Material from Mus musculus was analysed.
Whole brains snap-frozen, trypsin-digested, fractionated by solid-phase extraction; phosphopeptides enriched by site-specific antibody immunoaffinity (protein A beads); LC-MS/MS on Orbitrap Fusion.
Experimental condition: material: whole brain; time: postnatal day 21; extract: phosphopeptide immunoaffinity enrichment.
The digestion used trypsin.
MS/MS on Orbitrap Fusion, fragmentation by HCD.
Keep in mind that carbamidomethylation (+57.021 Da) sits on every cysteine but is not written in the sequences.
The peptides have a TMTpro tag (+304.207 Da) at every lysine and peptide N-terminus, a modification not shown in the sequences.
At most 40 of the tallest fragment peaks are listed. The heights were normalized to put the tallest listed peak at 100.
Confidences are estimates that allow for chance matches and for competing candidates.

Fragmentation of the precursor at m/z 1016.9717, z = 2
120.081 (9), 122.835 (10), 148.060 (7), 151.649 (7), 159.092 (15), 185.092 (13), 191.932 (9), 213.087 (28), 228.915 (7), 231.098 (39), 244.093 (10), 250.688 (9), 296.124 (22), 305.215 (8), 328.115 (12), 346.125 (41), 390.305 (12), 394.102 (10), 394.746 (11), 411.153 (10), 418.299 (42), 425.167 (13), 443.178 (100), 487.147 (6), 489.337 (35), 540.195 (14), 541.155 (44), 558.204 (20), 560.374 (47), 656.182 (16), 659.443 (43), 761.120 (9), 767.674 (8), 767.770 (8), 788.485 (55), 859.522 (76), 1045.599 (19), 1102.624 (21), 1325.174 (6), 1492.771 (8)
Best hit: IAAVEAWGFQDPDT[Phospho]E
Reliability: 99%
Mods: phosphorylation on T14; Cleavages seen: 11 of 14; Protein: TBC1 domain family member 24 (Tbc1d24, Q3UUG6); Position in protein: 547-561; Species: Mus musculus; Neutral mass: 2031.929 Da
Peak annotations: 120.081 -> imm(F) | 148.060 -> y1 | 159.092 -> imm(W) | 185.092 -> DP-CO internal | 213.087 -> DP internal | 231.098 -> y2-H3PO4 | 244.093 -> QD internal | 305.215 -> whole tag | 328.115 -> DPD internal | 346.125 -> y3-H3PO4 | 390.305 -> a1 | 394.102 -> PDT[Phospho] internal | 418.299 -> b1 | 443.178 -> y4-H3PO4 | 489.337 -> b2 | 541.155 -> y4 | 558.204 -> y5-H3PO4 | 560.374 -> b3 | 656.182 -> y5 | 659.443 -> b4 | 788.485 -> b5 | 859.522 -> b6 | 1045.599 -> b7 | 1102.624 -> b8 | 1492.771 -> b11